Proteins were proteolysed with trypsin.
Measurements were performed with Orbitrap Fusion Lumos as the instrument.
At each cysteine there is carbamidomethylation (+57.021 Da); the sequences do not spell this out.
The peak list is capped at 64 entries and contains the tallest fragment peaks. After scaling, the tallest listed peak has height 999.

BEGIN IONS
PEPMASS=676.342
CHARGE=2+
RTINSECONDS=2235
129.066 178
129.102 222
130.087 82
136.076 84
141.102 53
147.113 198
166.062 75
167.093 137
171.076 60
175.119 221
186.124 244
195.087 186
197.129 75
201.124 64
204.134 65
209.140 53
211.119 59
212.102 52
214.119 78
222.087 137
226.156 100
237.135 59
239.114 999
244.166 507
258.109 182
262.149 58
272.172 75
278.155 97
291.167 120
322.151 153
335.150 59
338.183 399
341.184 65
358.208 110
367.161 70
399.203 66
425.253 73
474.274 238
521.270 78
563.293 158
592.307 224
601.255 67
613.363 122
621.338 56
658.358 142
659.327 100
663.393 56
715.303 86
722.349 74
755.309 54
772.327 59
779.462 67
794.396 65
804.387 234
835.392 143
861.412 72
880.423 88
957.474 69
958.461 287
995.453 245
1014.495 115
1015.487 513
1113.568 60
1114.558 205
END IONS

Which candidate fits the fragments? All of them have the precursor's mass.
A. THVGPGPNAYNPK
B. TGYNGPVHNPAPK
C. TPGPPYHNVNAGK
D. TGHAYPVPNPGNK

THVGPGPNAYNPK, labeled A. Looking at matched b and y ions, we get 10 for A, 2 for B, 2 for C and 1 for D.

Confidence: 0.99
Assigned peaks: 147.113 y(1), 244.166 y(2), 358.208 y(3), 521.270 y(4), 592.307 y(5), 957.474 y(9), 1014.495 y(10), 1113.568 y(11), 239.114 b(2), 338.183 b(3), 129.102 y(1)-H2O, 130.087 y(1)-NH3, 226.156 y(2)-H2O, 341.184 y(3)-NH3, 211.119 a(2), 212.102 int. GPG, 136.076 Imm-Y